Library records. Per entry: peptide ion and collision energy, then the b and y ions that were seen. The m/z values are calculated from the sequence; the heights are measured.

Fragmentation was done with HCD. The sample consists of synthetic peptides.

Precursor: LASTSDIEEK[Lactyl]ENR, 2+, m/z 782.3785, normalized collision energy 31
[
1) 175.119 / 14 "y1"
2) 185.128 / 79 "b2"
3) 272.160 / 20 "b3"
4) 289.162 / 24 "y2"
5) 373.208 / 2 "b4"
6) 418.204 / 23 "y3"
7) 438.707 / 1 "y6^2"
8) 460.240 / 1 "b5"
9) 495.249 / 2 "y7^2"
10) 575.267 / 11 "b6"
11) 596.278 / 3 "y9^2"
12) 618.321 / 43 "y4"
13) 638.301 / 3 "b11^2"
14) 646.802 / 4 "y10^2"
15) 688.351 / 3 "b7"
16) 690.318 / 1 "y11^2"
17) 725.836 / 1 "y12^2"
18) 747.363 / 52 "y5"
19) 817.394 / 2 "b8"
20) 876.406 / 100 "y6"
21) 946.436 / 1 "b9"
22) 989.490 / 45 "y7"
23) 1104.517 / 51 "y8"
24) 1146.552 / 1 "b10"
25) 1191.549 / 75 "y9"
26) 1275.595 / 3 "b11"
27) 1292.596 / 23 "y10"
28) 1379.629 / 42 "y11"
29) 1389.638 / 1 "b12"
30) 1450.666 / 10 "y12"
]

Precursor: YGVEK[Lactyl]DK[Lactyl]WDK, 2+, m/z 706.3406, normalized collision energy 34
[
1) 147.113 / 18 "y1"
2) 221.092 / 74 "b2"
3) 262.140 / 29 "y2"
4) 320.160 / 17 "b3"
5) 448.219 / 38 "y3"
6) 449.203 / 5 "b4"
7) 482.243 / 6 "y6^2"
8) 482.735 / 3 "b7^2"
9) 546.764 / 5 "y7^2"
10) 596.298 / 4 "y8^2"
11) 648.335 / 42 "y4"
12) 763.362 / 60 "y5"
13) 963.478 / 79 "y6"
14) 964.462 / 34 "b7"
15) 1092.521 / 100 "y7"
16) 1150.542 / 1 "b8"
17) 1191.589 / 26 "y8"
18) 1248.611 / 60 "y9"
19) 1265.568 / 1 "b9"
]

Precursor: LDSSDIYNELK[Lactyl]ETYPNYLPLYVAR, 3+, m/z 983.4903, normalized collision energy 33
[
1) 175.119 / 6 "y1"
2) 229.118 / 6 "b2"
3) 246.156 / 5 "y2"
4) 316.150 / 4 "b3"
5) 345.224 / 4 "y3"
6) 359.716 / 3 "y6^2"
7) 403.182 / 3 "b4"
8) 416.258 / 1 "y7^2"
9) 508.288 / 5 "y4"
10) 518.209 / 10 "b5"
11) 603.338 / 6 "y10^2"
12) 621.372 / 3 "y5"
13) 631.293 / 6 "b6"
14) 684.869 / 2 "y11^2"
15) 718.425 / 70 "y6"
16) 794.357 / 7 "b7"
17) 831.509 / 16 "y7"
18) 908.400 / 1 "b8"
19) 994.572 / 16 "y8"
20) 1037.442 / 7 "b9"
21) 1108.615 / 10 "y9"
22) 1150.526 / 6 "b10"
23) 1205.668 / 100 "y10"
24) 1350.642 / 1 "b11"
25) 1368.731 / 9 "y11"
26) 1469.779 / 5 "y12"
27) 1479.685 / 1 "b12"
28) 1598.821 / 4 "y13"
29) 1798.937 / 1 "y14"
]